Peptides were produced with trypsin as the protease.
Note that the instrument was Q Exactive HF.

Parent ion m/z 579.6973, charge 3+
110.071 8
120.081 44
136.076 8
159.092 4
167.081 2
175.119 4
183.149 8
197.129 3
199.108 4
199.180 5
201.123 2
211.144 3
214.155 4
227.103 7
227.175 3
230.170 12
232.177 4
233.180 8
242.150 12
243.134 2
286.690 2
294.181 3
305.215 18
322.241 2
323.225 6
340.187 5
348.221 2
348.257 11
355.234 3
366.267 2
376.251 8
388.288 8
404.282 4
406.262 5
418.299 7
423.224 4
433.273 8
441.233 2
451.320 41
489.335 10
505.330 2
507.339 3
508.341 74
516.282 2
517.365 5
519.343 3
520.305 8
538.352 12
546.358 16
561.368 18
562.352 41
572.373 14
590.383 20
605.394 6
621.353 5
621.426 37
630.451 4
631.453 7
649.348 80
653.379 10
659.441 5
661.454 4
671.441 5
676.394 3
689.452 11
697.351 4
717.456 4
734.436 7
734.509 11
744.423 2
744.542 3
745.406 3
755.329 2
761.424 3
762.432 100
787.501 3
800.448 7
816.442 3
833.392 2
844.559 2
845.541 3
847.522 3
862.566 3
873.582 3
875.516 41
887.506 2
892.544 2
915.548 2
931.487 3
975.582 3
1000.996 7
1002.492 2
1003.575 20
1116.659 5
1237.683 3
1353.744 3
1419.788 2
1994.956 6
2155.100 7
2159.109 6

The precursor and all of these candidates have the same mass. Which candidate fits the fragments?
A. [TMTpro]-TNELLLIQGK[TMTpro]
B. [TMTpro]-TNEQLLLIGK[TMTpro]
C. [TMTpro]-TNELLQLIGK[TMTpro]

Candidate C, [TMTpro]-TNELLQLIGK[TMTpro]. b and y ions matched in the spectrum: 8 for A, 9 for B and 12 for C.

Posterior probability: 99%
Peak assignments: 199.180 is int LL-CO, 214.155 is int LQ-CO, 227.175 is int LL, 242.150 is int LQ, 243.134 is int EL, 305.215 is whole tag, 355.234 is int LLQ, 406.262 is b1, 451.320 is y1, 508.341 is y2, 520.305 is b2, 621.353 is a3, 621.426 is y3, 649.348 is b3, 734.436 is a4, 734.509 is y4, 744.423 is b4-H2O, 745.406 is b4-NH3, 762.432 is b4, 845.541 is y5-NH3, 847.522 is a5, 862.566 is y5, 875.516 is b5, 975.582 is a6, 1003.575 is b6, 1116.659 is b7